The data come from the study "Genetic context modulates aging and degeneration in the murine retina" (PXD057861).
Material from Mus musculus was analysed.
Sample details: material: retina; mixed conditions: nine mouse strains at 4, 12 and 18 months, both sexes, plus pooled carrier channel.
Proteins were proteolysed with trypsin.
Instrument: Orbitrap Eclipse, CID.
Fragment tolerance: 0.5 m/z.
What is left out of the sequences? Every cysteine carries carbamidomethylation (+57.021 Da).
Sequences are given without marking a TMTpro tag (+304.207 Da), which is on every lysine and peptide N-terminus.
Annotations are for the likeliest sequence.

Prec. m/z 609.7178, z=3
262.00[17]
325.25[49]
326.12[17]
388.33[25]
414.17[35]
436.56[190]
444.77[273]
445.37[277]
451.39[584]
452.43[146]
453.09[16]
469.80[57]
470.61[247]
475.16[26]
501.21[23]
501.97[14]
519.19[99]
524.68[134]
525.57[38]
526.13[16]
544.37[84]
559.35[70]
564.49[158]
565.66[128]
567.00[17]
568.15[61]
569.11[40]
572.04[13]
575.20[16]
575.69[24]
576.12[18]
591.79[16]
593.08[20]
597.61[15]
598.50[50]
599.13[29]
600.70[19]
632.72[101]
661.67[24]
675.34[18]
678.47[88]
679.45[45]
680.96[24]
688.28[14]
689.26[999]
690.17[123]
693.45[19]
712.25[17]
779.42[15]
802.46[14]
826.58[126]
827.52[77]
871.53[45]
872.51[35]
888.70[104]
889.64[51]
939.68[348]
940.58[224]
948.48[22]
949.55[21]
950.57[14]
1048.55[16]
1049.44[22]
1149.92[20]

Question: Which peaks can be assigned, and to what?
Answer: 689.26: b9++, 451.39: y1, 939.68: b5, 444.77: y5++, 470.61: b5++, 940.58: b5 isotope, 436.56: y5-NH3++, 564.49: y2, 826.58: b4, 888.70: y5, 632.72: b8++, 519.19: b6++, 678.47: y3, 827.52: b4 isotope, 889.64: y5 isotope, 679.45: y3 isotope, 575.69: b7++

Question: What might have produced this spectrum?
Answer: FLFNLPLNIK
Match probability: 99%
Competing matches: none found

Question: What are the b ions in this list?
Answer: b4, b5, b6, b7, b8 and b9.